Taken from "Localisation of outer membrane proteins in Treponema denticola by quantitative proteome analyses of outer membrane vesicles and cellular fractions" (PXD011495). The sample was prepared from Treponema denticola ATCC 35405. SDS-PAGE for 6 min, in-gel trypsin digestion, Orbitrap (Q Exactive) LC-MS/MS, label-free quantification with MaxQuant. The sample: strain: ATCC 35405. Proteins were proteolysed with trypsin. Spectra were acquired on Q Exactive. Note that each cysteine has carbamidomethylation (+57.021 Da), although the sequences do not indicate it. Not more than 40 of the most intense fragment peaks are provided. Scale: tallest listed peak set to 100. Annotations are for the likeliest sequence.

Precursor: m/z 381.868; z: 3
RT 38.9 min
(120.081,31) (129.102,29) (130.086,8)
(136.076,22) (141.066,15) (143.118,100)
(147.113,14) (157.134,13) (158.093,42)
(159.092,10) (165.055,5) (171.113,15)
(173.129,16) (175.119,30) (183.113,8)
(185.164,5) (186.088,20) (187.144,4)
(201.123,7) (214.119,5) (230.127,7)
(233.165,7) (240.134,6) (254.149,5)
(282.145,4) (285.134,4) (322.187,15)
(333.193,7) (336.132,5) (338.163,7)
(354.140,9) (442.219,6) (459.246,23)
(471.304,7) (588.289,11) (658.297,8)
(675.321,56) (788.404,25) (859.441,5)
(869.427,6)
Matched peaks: 120.081: F immonium; 143.118: a2; 158.093: y1-NH3; 171.113: b2; 173.129: int LS-CO; 175.119: y1; 183.113: int LS-H2O; 186.088: int NA; 201.123: int LS; 214.119: int VN; 230.127: y3^2; 285.134: int HF; 322.187: y2; 336.132: int SEH-H2O; 338.163: y5^2; 354.140: int SEH; 442.219: y3-NH3; 459.246: y3; 588.289: y4; 658.297: y5-NH3; 675.321: y5; 788.404: y6; 859.441: y7
Proposed sequence: AVNALSEHFR
How sure: 0.99
Mods: none; Calculated mass: 1142.5833 Da; Bond coverage: 8 of 9; Protein: DNA topoisomerase (ATP-hydrolyzing) (TDE_2245, Q73KH3); Protein's organism: Treponema denticola; Observed mass: 1142.582 Da; Order not fixed by the main ion series: A1-V2